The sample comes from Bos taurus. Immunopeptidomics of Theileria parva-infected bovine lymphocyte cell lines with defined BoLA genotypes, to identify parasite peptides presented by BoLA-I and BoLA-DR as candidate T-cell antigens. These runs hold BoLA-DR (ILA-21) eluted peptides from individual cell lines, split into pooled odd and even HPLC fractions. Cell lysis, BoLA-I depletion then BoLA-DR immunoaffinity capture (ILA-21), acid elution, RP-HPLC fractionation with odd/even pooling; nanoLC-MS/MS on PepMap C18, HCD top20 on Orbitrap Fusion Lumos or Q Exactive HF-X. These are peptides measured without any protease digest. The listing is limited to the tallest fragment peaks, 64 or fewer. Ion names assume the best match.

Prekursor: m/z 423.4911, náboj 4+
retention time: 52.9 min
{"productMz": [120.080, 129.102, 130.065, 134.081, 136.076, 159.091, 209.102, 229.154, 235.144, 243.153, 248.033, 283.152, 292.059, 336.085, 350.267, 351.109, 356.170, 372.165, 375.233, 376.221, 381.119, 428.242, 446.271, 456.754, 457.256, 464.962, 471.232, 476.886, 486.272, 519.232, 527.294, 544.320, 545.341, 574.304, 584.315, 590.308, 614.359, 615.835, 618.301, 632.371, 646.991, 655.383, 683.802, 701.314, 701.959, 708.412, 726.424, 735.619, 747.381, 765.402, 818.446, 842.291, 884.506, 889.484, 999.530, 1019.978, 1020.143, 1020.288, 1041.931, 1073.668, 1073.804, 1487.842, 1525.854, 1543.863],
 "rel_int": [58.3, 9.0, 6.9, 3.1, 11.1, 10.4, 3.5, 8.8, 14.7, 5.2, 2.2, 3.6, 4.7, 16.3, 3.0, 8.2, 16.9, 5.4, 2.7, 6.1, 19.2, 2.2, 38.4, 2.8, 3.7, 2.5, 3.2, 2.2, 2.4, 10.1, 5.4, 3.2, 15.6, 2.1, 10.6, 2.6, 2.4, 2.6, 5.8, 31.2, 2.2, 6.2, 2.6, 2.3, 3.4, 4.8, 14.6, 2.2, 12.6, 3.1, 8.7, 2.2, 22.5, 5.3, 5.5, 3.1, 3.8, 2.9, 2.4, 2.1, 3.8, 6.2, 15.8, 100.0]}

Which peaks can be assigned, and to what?
375.233 [y3], 446.271 [y4], 545.341 [y5], 632.371 [y6], 818.446 [y7], 889.484 [y8], 1543.863 [y14], 614.359 [y6-H2O], 1525.854 [y14-H2O], 428.242 [b8-H2O^2], 120.080 [imm(F)], 159.091 [imm(W)]

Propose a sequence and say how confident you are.
1. FGERALKAWSVARLS, 0.99

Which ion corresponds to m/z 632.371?
Peak m/z 632.371 -> y6: the last 6 residues (SVARLS), charge 1+.

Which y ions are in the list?
y3, y4, y5, y6, y7, y8 and y14.